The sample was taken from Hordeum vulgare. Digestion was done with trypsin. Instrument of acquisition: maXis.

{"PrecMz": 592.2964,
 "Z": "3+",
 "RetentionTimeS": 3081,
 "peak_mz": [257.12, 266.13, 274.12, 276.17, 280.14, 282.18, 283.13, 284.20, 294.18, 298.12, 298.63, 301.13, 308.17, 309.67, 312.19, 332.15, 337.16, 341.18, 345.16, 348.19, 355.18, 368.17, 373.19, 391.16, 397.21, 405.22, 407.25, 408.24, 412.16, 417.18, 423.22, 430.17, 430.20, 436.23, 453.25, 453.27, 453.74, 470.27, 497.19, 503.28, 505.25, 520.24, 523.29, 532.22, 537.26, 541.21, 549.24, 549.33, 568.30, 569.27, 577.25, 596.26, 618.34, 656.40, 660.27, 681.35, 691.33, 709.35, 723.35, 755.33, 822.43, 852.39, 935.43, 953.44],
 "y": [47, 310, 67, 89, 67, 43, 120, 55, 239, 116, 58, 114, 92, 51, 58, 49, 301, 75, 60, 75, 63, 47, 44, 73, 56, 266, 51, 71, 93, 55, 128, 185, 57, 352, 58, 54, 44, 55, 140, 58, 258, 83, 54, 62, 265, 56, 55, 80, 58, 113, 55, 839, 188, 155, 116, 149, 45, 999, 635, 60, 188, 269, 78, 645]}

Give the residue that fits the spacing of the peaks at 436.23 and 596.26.
A difference of 160.03 is observed; it matches cysteine (C) with carbamidomethylation, residue mass 160.03.

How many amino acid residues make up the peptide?
15 residues in total.

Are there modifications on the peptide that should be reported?
Yes. Present: carbamidomethylation on C6.

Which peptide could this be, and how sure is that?
GAHAVC(+57.02)ILTEWNEFK
How sure: firm, 99%

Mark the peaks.
294.18 is y2, 423.22 is y3, 537.26 is y4, 723.35 is y5, 852.39 is y6, 953.44 is y7, 266.13 is b3, 337.16 is b4, 436.23 is b5, 596.26 is b6, 298.63 is b6^2, 709.35 is b7, 355.18 is b7^2, 822.43 is b8, 276.17 is y2-18, 405.22 is y3-18, 520.24 is y4-17, 935.43 is y7-18, 691.33 is b7-18, 408.24 is a5, 681.35 is a7, 274.12 is int C(+57.02)I, 301.13 is int WN, 373.19 is int VC(+57.02)I, 417.18 is int TEW, 577.25 is int WNEF

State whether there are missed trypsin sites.
Count: 0.

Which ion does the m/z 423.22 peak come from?
That's y3 at m/z 423.22, in other words the last 3 residues (EFK), charge 1+.

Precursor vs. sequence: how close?
The error is +9.3 ppm relative to the theoretical m/z of 592.2909.